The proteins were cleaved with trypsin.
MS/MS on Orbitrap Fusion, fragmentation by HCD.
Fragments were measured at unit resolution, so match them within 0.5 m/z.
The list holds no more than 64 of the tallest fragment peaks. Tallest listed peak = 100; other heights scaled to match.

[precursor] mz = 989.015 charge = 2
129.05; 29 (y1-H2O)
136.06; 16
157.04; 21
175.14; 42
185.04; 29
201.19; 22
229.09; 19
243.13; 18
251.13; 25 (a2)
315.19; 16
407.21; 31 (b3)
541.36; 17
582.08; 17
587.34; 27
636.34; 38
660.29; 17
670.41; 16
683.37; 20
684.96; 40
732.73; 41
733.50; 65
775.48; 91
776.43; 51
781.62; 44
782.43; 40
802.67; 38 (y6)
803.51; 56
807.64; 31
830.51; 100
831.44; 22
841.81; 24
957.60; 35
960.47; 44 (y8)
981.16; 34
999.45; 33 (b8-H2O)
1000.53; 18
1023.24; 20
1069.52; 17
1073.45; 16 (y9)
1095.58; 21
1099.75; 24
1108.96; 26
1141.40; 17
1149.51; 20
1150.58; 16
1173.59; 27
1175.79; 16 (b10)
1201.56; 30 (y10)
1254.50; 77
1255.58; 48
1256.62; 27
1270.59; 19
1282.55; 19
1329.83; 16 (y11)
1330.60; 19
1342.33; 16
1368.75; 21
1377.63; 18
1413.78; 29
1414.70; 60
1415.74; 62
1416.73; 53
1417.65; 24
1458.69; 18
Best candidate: FMQLQQQISAERLQEK
Estimated confidence: highly likely
Modifications: none
Molecular formula: C85H141N25O27S
Cleavages seen: 6 of 15
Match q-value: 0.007